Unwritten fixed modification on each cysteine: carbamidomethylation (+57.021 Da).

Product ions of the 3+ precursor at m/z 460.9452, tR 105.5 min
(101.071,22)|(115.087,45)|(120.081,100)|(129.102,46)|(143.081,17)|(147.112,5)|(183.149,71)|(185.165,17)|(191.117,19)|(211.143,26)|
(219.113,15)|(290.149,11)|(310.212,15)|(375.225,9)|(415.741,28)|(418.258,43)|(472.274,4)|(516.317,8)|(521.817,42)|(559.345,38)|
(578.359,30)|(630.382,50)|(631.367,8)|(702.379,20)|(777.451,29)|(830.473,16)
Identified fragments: 147.112 -> y1 +K, 516.317 -> y6, 702.379 -> y8 +AD, 830.473 -> y9 +K, 415.741 -> y9++, 521.817 -> y11++ +VI, 578.359 -> y12++ +I, 418.258 -> y13+++ +P, 129.102 -> y1-H2O, 101.071 -> a2, 310.212 -> internal PIV
Interpretation: GAPIVIKADGLAAGK, 99%
Modifications: none
Monoisotopic mass: 1379.8136 Da
Precursor error: +0.1 ppm
Share of listed intensity explained: 37%
Bonds covered: 7 of 14
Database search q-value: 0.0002
Protein match: Phosphoribosylamine--glycine ligase (purD, Q88DK2)
Position in protein: 138-152
Protein's organism: Pseudomonas putida
Stretches of unproven order: G1-A2, V5-I6, A8-D9, G10-G14

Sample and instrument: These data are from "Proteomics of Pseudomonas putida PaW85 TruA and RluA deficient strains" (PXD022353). The sample was obtained from Pseudomonas putida KT2440. The sample: strain: PaW85 (KT2440 isogenic); material: whole cells; genotype: truA deletion; medium: M9 glucose + casamino acids; time: mid-log phase. Protease for the digest: trypsin. MS used: LTQ Orbitrap XL.